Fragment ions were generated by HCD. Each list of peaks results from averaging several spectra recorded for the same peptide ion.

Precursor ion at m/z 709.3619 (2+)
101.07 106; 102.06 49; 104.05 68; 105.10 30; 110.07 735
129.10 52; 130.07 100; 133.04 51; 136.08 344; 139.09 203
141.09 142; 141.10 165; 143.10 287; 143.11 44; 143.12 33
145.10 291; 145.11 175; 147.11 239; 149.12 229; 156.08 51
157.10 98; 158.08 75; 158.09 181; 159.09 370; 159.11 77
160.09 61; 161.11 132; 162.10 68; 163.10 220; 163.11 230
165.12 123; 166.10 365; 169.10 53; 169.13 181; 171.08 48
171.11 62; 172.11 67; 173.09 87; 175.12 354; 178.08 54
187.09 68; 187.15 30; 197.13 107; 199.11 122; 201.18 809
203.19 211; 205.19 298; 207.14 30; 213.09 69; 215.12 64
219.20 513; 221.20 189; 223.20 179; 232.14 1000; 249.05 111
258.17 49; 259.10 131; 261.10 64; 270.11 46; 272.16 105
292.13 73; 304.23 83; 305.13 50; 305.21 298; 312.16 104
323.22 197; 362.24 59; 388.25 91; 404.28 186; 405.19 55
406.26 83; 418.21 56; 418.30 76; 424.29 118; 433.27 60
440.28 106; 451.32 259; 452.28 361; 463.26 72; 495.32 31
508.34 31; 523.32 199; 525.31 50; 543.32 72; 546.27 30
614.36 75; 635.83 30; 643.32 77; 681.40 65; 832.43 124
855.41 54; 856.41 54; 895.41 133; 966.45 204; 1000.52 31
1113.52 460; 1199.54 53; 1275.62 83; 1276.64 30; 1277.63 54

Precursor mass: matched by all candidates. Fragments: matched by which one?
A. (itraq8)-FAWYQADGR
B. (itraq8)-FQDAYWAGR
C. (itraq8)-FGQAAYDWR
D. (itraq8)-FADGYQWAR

Select A ((itraq8)-FAWYQADGR).

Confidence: 0.99
Peak assignments: 101.07 -> imm. Q | 136.08 -> imm. Y | 158.09 -> y1-NH3 | 159.09 -> imm. W | 175.12 -> y1 | 215.12 -> y2-NH3 | 232.14 -> y2 | 305.21 -> intact tag | 418.21 -> y4 | 424.29 -> a1 | 452.28 -> b1 | 495.32 -> a2 | 523.32 -> b2 | 546.27 -> y5 | 681.40 -> a3 | 895.41 -> y7 | 966.45 -> y8 | 1000.52 -> b5